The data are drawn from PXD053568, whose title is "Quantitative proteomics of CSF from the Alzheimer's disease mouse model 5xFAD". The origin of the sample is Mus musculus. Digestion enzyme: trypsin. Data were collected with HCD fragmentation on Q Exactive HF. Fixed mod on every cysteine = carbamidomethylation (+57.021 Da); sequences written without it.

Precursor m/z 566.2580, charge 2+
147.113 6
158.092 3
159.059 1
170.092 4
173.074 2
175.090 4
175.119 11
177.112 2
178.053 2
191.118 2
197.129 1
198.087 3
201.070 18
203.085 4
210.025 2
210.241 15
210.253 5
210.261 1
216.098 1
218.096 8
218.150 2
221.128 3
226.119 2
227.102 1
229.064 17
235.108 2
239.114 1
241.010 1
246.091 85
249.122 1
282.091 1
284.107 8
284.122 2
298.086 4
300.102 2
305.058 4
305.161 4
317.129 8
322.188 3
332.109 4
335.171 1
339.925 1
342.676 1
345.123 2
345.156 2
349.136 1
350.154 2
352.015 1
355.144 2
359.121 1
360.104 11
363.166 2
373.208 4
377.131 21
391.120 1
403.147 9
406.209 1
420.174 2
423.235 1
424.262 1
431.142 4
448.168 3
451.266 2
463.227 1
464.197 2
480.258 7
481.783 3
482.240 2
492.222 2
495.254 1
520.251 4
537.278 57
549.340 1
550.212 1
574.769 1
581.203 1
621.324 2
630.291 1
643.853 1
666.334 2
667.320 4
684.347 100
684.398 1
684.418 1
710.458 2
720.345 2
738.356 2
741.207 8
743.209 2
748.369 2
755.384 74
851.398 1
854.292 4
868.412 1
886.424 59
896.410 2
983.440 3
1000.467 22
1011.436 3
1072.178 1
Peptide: MNMAFGGTFR
Chance of being right: 99%
Modifications: none | Theoretical neutral mass: 1130.5001 Da | Precursor error: +1.2 ppm | Intensity explained: 77% | Cleavages seen: 9 of 9 | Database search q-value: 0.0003 | Protein: Phospholipid transfer protein (Pltp, P55065) | Residues: 153-162 | Protein's organism: Mus musculus | Residues whose order the peaks leave open: none
Matched peaks: y1 +R (175.119), y2 +F (322.188), y3 +T (423.235), y4 +G (480.258), y5 +G (537.278), y6 +F (684.347), y6^2 (342.676), y7 +A (755.384), y8 +M (886.424), y9 +N (1000.467), b2 +MN (246.091), b3 +M (377.131), b4 +A (448.168), y1-NH3 (158.092), y2-NH3 (305.161), y3-NH3 (406.209), y4-NH3 (463.227), y5-NH3 (520.251), y6-H2O (666.334), y6-NH3 (667.320), y7-NH3 (738.356), y8-H2O (868.412), y9-NH3 (983.440), y9-NH3^2 (492.222), b2-NH3 (229.064), b3-H2O (359.121), b3-NH3 (360.104), b4-NH3 (431.142), a2 (218.096), a3 (349.136), a4 (420.174), MA-CO internal (175.090), GGT-H2O internal (198.087), MA internal (203.085), GGT internal (216.098), TF-CO internal (221.128), TF internal (249.122), NMA internal (317.129), MAF internal (350.154), FGGT internal (363.166), NMAF internal (464.197)